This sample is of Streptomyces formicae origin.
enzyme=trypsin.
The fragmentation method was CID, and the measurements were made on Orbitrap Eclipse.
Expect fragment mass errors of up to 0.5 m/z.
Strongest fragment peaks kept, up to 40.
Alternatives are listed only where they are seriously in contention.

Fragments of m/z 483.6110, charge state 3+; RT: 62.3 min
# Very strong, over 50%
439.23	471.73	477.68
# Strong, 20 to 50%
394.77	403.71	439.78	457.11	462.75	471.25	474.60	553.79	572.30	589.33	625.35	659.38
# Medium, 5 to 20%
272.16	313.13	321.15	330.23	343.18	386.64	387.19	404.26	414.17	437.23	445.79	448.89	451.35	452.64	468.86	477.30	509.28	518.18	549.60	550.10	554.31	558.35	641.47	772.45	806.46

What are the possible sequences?
  [TMTpro]-GPVTFATGAAPR - 0.99

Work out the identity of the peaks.
y2 (272.16) | y3 (343.18) | y4 (414.17) | b6++ (439.23) | y5 (471.25) | p-H2O+++ (477.68) | b8-H2O++ (509.28) | b8++ (518.18) | b9++ (553.79) | b3 (558.35) | y6 (572.30) | b10++ (589.33) | y7-H2O (625.35) | b4 (659.38) | b5 (806.46)

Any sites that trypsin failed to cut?
It has none.